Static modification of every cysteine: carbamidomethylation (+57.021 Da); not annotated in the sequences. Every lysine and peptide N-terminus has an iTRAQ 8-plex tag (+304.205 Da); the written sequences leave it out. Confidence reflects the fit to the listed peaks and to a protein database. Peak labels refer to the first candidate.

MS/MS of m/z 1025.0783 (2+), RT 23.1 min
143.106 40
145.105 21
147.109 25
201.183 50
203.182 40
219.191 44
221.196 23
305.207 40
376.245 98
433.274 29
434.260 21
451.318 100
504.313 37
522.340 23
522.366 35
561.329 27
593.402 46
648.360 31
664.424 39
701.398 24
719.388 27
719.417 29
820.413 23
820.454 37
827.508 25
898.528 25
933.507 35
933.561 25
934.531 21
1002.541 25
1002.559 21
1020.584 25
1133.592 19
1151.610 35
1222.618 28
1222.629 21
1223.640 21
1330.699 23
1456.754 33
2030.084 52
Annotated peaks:
ion	m/z
y1	451.318
b1	376.245
y3	593.402
y4	664.424
b3	504.313
b7	820.454
b10	1151.610
b13	1456.754
b5	648.360
b2	433.274
b4	561.329
b6	719.388
y5	827.508
y6	898.528
y11 2+	701.398
b11 isotope	1223.640
b11	1222.629
b9-H2O	1002.559
b10-H2O	1133.592
Suggested sequence: AGAGSATLSMAYAAAK (99%)
PTMs: only the fixed ones
Theoretical neutral mass: 2048.1186 Da
Precursor error: +11.4 ppm
Matched intensity: 52%
Bonds covered: 12 of 15
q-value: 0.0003
Observed mass: 2048.142 Da
Stretches of unproven order: L8-M10

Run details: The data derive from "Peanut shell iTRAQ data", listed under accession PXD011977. Origin (species): Arachis hypogaea. Experimental condition: run type: fraction series; material: shell; extract: high-pH reversed-phase peptide fraction; itraq channels: mixed treatment conditions. Protease: trypsin. Run on TripleTOF 5600.